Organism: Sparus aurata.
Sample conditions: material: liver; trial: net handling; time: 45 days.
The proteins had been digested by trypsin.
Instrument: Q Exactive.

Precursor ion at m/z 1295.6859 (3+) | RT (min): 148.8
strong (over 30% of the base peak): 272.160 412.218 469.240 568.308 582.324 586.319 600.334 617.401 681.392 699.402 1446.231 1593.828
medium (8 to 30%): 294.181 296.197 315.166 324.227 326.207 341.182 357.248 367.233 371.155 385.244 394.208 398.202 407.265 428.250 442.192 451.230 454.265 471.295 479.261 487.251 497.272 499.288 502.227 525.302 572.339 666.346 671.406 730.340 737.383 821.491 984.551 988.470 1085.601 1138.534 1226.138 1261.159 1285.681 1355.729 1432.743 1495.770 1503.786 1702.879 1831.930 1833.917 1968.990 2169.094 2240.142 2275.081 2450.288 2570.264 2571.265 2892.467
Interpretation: SLAISAGVPVVPGTDAPIASLHEAQAFAETYGFPIIFK, probability 99%
Modifications: none
Molecular formula: C182H278N42O52
Error: -1.1 ppm
Backbone bonds with an ion: 22 of 37
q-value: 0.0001
From protein: Pyruvate carboxylase (PC, A0A671YZ76)
Residues: 164-201
Taxon: Sparus aurata
Precursor neutral mass: 3884.036 Da
Fragment ions:
b3: 272.160
y2: 294.181
int VPV: 296.197
int SAGV: 315.166
int PII: 324.227
a4: 357.248
b4-H2O: 367.233
int PGTD: 371.155
b4: 385.244
y3: 407.265
int PGTDA: 442.192
int LHEA: 451.230
b5-H2O: 454.265
int FPII: 471.295
b6-H2O: 525.302
a7: 572.339
b7-H2O: 582.324
b7: 600.334
y5: 617.401
a8: 671.406
b8-H2O: 681.392
b8: 699.402
y7: 821.491
y8: 984.551
y9: 1085.601
y23++: 1261.159
y11: 1285.681
y12: 1432.743
y27++: 1446.231
y28++: 1495.770
y13: 1503.786
y30++: 1593.828
y15: 1702.879
y16: 1831.930
y17: 1968.990
y19: 2169.094
y20: 2240.142
y22: 2450.288